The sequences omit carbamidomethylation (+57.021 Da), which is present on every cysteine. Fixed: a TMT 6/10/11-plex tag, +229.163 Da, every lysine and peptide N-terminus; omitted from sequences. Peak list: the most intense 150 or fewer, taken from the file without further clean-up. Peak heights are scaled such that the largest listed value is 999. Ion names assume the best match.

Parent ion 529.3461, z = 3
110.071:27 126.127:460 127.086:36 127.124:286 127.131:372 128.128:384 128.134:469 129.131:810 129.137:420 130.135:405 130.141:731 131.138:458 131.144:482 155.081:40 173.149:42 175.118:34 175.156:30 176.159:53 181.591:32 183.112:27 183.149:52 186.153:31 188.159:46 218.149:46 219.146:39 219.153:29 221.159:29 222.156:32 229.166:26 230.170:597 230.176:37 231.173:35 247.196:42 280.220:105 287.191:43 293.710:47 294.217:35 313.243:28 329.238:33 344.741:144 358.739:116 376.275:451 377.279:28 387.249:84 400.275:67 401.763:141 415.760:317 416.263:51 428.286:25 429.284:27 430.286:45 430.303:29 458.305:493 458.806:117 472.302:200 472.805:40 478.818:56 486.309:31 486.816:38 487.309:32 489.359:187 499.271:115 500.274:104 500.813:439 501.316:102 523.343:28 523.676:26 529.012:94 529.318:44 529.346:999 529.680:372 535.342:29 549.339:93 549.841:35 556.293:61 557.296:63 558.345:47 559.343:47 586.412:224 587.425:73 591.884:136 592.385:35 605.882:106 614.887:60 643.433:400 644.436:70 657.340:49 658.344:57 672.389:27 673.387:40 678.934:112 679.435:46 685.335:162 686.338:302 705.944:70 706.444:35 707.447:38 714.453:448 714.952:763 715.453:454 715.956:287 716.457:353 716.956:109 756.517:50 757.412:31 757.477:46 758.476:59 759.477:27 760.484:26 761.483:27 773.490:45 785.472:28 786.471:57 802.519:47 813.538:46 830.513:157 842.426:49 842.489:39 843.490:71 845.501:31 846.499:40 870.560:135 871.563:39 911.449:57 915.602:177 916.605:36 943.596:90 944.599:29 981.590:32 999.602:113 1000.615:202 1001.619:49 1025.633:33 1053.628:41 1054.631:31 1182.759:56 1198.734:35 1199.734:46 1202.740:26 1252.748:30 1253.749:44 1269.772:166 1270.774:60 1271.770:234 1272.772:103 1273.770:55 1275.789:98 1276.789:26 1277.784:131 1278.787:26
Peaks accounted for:
* 529.346 = parent^3
* 129.131 = reporter ion
* 130.141 = reporter ion
* 230.170 = whole tag
* 131.144 = reporter ion
* 128.134 = reporter ion
* 126.127 = reporter ion
* 131.138 = reporter ion
* 376.275 = y1
* 500.813 = b6^2
* 129.137 = reporter ion
* 130.135 = reporter ion
* 643.433 = y4
* 128.128 = reporter ion
* 127.131 = reporter ion
* 529.680 = parent^3+i
* 415.760 = b4^2
* 127.124 = reporter ion
* 586.412 = y3
* 1000.615 = b6
* 472.302 = b5^2
* 489.359 = y2
* 915.602 = a5
* 830.513 = b4
* 870.560 = y7
* 358.739 = b2^2
* 999.602 = y8
* 605.882 = b8^2
* 501.316 = b6^2+i
* 549.339 = b7^2
* 943.596 = b5
* 387.249 = b3^2
* 587.425 = b1
* 644.436 = y4+i
* 416.263 = b4^2+i
* 756.517 = y5
* 1001.619 = b6+i
* 293.710 = y3^2
* 802.519 = a4
* 813.538 = y6
* 773.490 = b3
* 472.805 = b5^2+i
* 871.563 = y7+i
* 916.605 = a5+i
* 231.173 = whole tag+i
* 549.841 = b7^2+i
* 294.217 = b1^2
* 981.590 = y8-H2O
* 944.599 = b5+i
* 523.343 = parent-H2O^3
* 377.279 = y1+i
* 523.676 = parent-H2O^3+i
What it could be:
1) KEGGLGPLK | 99%
Elemental formula: C64[13C]12H131N14[15N]3O18 | Share of listed intensity explained: 59% | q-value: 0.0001 | Precursor neutral mass: 1585.016 Da

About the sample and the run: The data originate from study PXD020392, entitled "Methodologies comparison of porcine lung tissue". Organism of origin: Sus scrofa domesticus. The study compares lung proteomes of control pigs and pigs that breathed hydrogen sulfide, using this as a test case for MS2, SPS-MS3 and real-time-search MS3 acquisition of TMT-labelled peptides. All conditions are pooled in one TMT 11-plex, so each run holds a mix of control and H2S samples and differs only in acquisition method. Experimental condition: material: lung tissue; tmt mix: control and hydrogen sulfide inhalation lung samples; fraction: fraction 4. Proteins were cut into peptides with trypsin. Setup: Orbitrap Fusion Lumos, HCD.